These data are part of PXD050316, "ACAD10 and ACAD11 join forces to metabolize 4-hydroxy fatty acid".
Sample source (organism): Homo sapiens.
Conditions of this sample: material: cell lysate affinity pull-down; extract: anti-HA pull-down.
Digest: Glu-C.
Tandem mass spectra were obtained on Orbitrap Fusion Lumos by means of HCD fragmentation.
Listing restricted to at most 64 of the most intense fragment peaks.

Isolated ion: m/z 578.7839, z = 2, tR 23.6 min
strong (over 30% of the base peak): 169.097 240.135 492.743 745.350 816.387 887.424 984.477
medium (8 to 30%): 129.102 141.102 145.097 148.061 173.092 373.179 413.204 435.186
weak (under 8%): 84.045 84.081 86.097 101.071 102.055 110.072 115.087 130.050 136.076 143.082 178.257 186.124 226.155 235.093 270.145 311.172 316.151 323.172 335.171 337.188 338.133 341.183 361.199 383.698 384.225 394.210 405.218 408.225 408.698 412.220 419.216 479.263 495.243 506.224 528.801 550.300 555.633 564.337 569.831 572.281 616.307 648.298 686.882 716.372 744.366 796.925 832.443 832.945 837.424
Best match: unknown
Neutral mass: 1155.553 Da